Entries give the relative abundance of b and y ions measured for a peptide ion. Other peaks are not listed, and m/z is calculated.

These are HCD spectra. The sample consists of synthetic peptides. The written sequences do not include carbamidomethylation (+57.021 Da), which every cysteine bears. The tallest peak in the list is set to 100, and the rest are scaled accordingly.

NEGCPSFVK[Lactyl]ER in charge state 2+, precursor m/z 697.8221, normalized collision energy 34
175.119	24	y1
244.093	36	b2
301.114	15	b3
304.162	4	y2
467.753	7	y7²⁺
504.278	8	y3
576.279	2	y9²⁺
603.346	8	y4
750.414	6	y5
837.446	11	y6
934.499	100	y7
1151.551	8	y9

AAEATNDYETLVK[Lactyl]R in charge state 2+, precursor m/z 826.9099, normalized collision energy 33
143.081	57	b2
175.119	33	y1
272.124	63	b3
343.161	16	b4
375.235	49	y2
444.209	9	b5
474.303	36	y3
587.388	27	y4
673.279	4	b7
688.435	66	y5
817.478	70	y6
980.541	92	y7
1066.432	2	b10
1095.568	61	y8
1209.611	100	y9
1278.585	2	b12
1310.659	92	y10
1381.696	41	y11
1510.738	8	y12

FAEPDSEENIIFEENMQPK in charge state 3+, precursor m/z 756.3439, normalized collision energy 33
147.113	15	y1
219.113	33	b2
244.166	80	y2
348.155	17	b3
372.224	14	y3
503.265	13	y4
560.235	4	b5
617.308	23	y5
647.267	6	b6
746.350	32	y6
746.361	32	y12²⁺
776.310	12	b7
875.393	35	y7
905.352	13	b8
1019.395	45	b9
1022.461	100	y8
1132.479	26	b10
1135.545	37	y9

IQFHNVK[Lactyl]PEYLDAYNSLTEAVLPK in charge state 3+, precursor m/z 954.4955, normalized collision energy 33
147.113	17	y1
242.150	9	b2
244.166	70	y2
357.250	29	y3
389.218	2	b3
456.318	5	y4
470.256	7	b7²⁺
518.782	3	b8²⁺
526.277	9	b4
527.355	9	y5
583.304	11	b9²⁺
640.320	17	b5
656.398	7	y6
664.835	5	b10²⁺
739.389	35	b6
757.445	20	y7
814.409	5	b13²⁺
870.529	8	y8
939.505	100	b7
957.562	16	y9
1036.557	11	b8
1071.604	23	y10
1165.600	16	b9
1234.668	11	y11
1305.705	4	y12
1328.663	10	b10
1420.732	7	y13
1556.774	2	b12
1627.812	3	b13

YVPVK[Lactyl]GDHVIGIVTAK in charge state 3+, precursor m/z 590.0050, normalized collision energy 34
147.113	44	y1
218.150	34	y2
263.139	59	b2
319.198	54	y3
360.192	2	b3
418.266	22	y4
469.295	6	y9²⁺
531.350	4	y5
555.319	5	y11²⁺
588.372	58	y6
590.822	19	b10²⁺
655.377	68	y12²⁺
701.456	71	y7
704.912	25	y13²⁺
753.438	100	y14²⁺
800.524	16	y8
937.583	11	y9
1052.610	6	y10
1109.631	29	y11
1309.747	17	y12
1408.816	3	y13

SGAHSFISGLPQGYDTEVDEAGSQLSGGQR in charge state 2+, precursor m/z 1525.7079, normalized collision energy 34
175.119	28	y1
353.157	82	b4
417.220	16	y4
440.189	100	b5
504.252	39	y5
587.257	87	b6
617.337	26	y6
700.341	92	b7
787.373	16	b8
844.395	67	b9
889.449	30	y9
957.479	96	b10
960.486	39	y10
1089.528	69	y11
1204.555	15	y12
1303.624	22	y13
1517.702	16	b15
1533.714	33	y15

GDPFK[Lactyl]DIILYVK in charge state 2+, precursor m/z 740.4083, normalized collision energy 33
147.113	48	y1
173.056	8	b2
246.181	44	y2
270.108	21	b3
409.245	51	y3
417.177	6	b4
522.329	41	y4
532.324	3	y8²⁺
605.858	13	y9²⁺
617.293	13	b5
635.413	23	y5
654.384	100	y10²⁺
732.320	4	b6
748.497	22	y6
845.404	7	b7
863.524	75	y7
958.488	5	b8
1063.640	81	y8
1071.572	3	b9
1210.708	48	y9
1307.761	11	y10

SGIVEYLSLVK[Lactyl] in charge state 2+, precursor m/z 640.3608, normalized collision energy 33
145.061	19	b2
258.145	58	b3
357.213	46	b4
397.737	6	y6²⁺
462.258	6	y7²⁺
486.256	31	b5
511.792	19	y8²⁺
568.334	7	y9²⁺
794.466	57	y6
923.508	100	y7
1022.577	62	y8
1135.661	8	y9

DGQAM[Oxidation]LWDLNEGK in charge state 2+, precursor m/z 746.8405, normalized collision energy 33
147.113	10	y1
173.056	25	b2
204.134	41	y2
301.114	62	b3
333.177	21	y3
372.151	37	b4
447.220	45	y4
519.187	16	b5
560.304	46	y5
561.268	2	y9²⁺
632.271	6	b6
675.331	76	y6
818.350	2	b7
861.410	100	y7
933.377	2	b8
974.494	75	y8
1121.530	29	y9
1192.567	33	y10
1346.568	2	b12

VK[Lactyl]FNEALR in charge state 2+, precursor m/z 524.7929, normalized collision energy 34
175.119	33	y1
288.203	3	y2
300.192	18	b2
359.240	7	y3
447.260	2	b3
475.259	7	y7²⁺
488.283	5	y4
602.326	24	y5
749.394	100	y6
949.510	23	y7

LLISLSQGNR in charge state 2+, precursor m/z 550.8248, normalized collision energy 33
175.119	68	y1
227.175	100	b2
346.183	14	y3
474.242	12	y4
561.274	51	y5
674.358	24	y6
761.390	77	y7
874.474	44	y8

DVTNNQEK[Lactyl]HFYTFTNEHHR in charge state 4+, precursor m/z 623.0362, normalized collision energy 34
175.119	100	y1
215.103	43	b2
225.122	16	y3²⁺
312.178	34	y2
316.150	8	b3
346.665	3	y5²⁺
397.189	11	y6²⁺
430.193	2	b4
449.237	30	y3
470.723	11	y7²⁺
521.247	16	y8²⁺
563.602	3	y12³⁺
578.279	15	y4
602.778	12	y9²⁺
637.955	3	b15³⁺
676.313	16	y10²⁺
687.317	9	y15³⁺
692.322	39	y5
725.331	6	y16³⁺
744.842	25	y11²⁺
759.014	3	y17³⁺
775.350	4	b12²⁺
793.370	50	y6
844.900	15	y12²⁺
909.421	16	y13²⁺
940.438	39	y7
956.429	5	b15²⁺
973.451	5	y14²⁺
1001.453	3	b8
1030.472	14	y15²⁺
1041.486	48	y8
1087.494	3	y16²⁺
1204.549	30	y9
1351.618	23	y10
1488.677	7	y11

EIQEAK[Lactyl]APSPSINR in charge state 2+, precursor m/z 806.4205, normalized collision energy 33
175.119	10	y1
243.134	4	b2
289.162	5	y2
371.193	8	b3
500.235	6	b4
571.272	4	b5
586.331	14	y5
673.363	4	y6
770.416	100	y7
841.453	60	y8
1041.569	36	y9
1112.606	24	y10
1241.648	18	y11
1369.707	6	y12

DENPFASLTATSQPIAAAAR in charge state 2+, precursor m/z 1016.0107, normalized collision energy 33
175.119	12	y1
245.077	12	b2
246.156	6	y2
317.193	8	y3
359.120	18	b3
388.230	9	y4
456.173	10	b4
459.267	10	y5
493.275	2	y10²⁺
528.793	1	y11²⁺
579.317	2	y12²⁺
669.404	45	y7
674.278	8	b6
761.310	5	b7
797.463	14	y8
836.954	3	y17²⁺
874.394	3	b8
884.495	35	y9
975.442	3	b9
985.543	53	y10
1056.580	67	y11
1157.627	100	y12
1270.711	38	y13
1357.743	77	y14
1428.781	33	y15
1575.849	6	y16
1672.902	6	y17